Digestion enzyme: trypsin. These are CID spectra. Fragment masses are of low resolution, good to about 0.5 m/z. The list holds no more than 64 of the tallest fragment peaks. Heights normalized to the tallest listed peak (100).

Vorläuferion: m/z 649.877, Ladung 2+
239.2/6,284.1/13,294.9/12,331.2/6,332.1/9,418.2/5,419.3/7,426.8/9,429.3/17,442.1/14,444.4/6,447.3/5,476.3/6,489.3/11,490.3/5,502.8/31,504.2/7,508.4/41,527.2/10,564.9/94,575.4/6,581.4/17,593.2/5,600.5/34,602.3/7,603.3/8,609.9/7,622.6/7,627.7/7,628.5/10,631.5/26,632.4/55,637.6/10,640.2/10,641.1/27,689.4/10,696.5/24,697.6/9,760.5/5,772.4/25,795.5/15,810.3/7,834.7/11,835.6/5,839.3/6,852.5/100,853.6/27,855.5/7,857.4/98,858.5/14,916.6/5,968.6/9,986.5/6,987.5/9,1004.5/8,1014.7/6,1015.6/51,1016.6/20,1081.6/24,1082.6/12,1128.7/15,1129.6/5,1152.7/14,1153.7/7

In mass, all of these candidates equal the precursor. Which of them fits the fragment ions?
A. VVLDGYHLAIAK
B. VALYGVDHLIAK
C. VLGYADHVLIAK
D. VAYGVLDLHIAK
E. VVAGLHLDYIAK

Answer: B, VALYGVDHLIAK.

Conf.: 99%
Ion assignments: b3 = 284.1, y3 = 331.2, a4 = 419.3, y8^2+ = 426.8, b4-18 = 429.3, y4 = 444.4, b4 = 447.3, a5 = 476.3, b5 = 504.2, y9^2+ = 508.4, y10^2+ = 564.9, a6 = 575.4, y5 = 581.4, y11^2+ = 600.5, b6 = 603.3, prec-18^2+ = 641.1, y6 = 696.5, y6 isotope = 697.6, y7 = 795.5, y8 = 852.5, y8 isotope = 853.6, b8 = 855.5, b9 = 968.6, y9 = 1015.6, y9 isotope = 1016.6, b10 = 1081.6, b10 isotope = 1082.6, y10 = 1128.7, y10 isotope = 1129.6, b11 = 1152.7, b11 isotope = 1153.7